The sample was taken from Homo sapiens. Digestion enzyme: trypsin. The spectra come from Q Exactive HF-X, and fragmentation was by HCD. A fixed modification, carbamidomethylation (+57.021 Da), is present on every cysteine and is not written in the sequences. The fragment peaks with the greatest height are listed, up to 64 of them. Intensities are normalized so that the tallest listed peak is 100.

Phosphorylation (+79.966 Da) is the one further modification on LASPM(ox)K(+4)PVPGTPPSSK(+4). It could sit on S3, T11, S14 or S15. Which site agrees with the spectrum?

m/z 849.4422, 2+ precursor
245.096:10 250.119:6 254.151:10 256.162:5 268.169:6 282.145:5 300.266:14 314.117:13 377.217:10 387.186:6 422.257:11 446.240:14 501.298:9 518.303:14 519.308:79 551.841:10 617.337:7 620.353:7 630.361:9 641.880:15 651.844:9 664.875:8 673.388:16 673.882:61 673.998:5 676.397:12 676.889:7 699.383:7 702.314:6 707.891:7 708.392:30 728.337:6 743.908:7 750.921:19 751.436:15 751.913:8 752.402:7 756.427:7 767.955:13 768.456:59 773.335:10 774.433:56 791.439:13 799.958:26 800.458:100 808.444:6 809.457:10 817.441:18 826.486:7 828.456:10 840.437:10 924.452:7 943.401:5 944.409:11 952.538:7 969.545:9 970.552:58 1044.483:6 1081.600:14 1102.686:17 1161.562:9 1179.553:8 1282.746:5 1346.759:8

The peptide is LAS(ph)PM(ox)K(+4)PVPGTPPSSK(+4); the site is S3. Take y13++ at 673.882, y8 at 774.433 and y10 at 970.552: this evidence fits S3 and not T11. A fit to y5 at 519.308, y13++ at 673.882 and y10 at 970.552 is obtained with S3 and not with S14. Putting the modification on S3 matches y5 at 519.308, y13++ at 673.882 and y10 at 970.552; putting it on S15 does not.

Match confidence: 0.99
Marked peaks:
int(PM(ox))	245.096
b3-H3PO4	254.151
int(PPS)	282.145
int(PM(ox)K(+4))	377.217
y4	422.257
y5-H2O	501.298
y5	519.308
y11++	551.841
y6	620.353
b6-H3PO4	630.361
y13-CH4SO++	641.880
y13-H2O++	664.875
y13++	673.882
y14-H3PO4++	708.392
b6	728.337
y15-H3PO4++	743.908
y8-H2O	756.427
y8	774.433
prec-H3PO4++	800.458
prec-CH4SO++	817.441
b8-H3PO4	826.486
prec-H2O++	840.437
b8	924.452
y10-H2O	952.538
y10	970.552
b11-H3PO4	1081.600
y11	1102.686
b11-H2O	1161.562
y13	1346.759